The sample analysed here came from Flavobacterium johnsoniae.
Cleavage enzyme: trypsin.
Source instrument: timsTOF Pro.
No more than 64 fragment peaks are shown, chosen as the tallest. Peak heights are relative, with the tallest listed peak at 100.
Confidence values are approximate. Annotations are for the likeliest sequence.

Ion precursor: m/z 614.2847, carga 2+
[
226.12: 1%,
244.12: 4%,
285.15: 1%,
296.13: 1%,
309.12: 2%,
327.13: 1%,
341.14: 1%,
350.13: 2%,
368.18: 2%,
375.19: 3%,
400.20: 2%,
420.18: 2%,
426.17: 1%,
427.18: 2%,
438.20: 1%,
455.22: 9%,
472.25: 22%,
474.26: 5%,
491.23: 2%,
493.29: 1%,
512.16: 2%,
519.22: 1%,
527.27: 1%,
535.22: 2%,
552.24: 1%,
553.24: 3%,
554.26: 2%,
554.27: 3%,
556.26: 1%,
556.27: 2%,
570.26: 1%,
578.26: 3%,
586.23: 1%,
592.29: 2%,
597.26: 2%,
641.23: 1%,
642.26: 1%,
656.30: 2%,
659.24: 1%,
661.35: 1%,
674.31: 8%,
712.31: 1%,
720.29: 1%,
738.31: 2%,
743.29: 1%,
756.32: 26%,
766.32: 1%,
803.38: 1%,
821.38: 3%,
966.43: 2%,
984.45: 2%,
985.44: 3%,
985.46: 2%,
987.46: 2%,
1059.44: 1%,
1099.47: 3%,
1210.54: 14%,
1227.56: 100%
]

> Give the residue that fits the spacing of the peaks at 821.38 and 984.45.
The gap amounts to 163.07; the matching residue is tyrosine (Y) at residue mass 163.06.

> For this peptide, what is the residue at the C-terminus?
K, that is, lysine.

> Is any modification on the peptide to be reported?
None.

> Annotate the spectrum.
375.19 [y3 +NNK], 472.25 [y4 +P], 674.31 [y6 +SD], 821.38 [y7 +F], 984.45 [y8 +Y], 1099.47 [y9 +D], 554.26 [b4], 756.32 [b6 +SD], 427.18 [b7^2+ +P], 455.22 [y4-17], 570.26 [y5-17], 656.30 [y6-18], 803.38 [y7-18], 966.43 [y8-18], 226.12 [b2-18], 738.31 [b6-18], 1227.56 [precursor], 327.13 [int. DPN], 350.13 [int. FSD], 426.17 [int. DYF], 985.46 [y8 M+1]

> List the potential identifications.
KDYFSDPNNK, 99%

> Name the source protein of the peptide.
DUF1349 domain-containing protein (BKM63_02180, A0A1J7CWR2), residues 84 to 93 (shared; other genes: 1).

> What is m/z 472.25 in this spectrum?
That's y4 at m/z 472.25, in other words the last 4 residues (PNNK), charge 1+.